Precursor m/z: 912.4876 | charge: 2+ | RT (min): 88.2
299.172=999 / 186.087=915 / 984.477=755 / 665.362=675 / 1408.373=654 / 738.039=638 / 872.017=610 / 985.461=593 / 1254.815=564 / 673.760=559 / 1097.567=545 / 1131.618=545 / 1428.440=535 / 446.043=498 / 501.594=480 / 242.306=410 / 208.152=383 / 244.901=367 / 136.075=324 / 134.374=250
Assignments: y5 665.36 | y8 +STM 984.48 | y9 +L 1097.57 | b2 +AN 186.09 | b3 +I 299.17 | imm. Y 136.08
Sequences that fit:
1. ANIVSEILSTMQNLYK, strong, 90%
Modified residues: none
Theoretical neutral mass: 1822.9499 Da
Explained intensity: 37%
Backbone bonds with an ion: 5 of 15
Protein match: RelA/SpoT domain protein (ANACAC_01887, B0ME92)
Order not shown by the fragments: A1-N2, V4-I7, S9-M11, Q12-K16

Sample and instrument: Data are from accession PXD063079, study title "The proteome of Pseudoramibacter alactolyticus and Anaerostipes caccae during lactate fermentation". Organisms in this study: Anaerostipes caccae and Pseudoramibacter alactolyticus. Proteomics of the chain-elongating bacteria Pseudoramibacter alactolyticus and Anaerostipes caccae grown on lactate with added acetate. For P. alactolyticus, the effect of leaving out acetate on the soluble proteome was also tested by comparing cultures grown on lactate with and without acetate. Conditions of this sample: material: cells; time: mid-exponential phase. Peptides were generated by digestion with trypsin. Acquired on Q Exactive with HCD.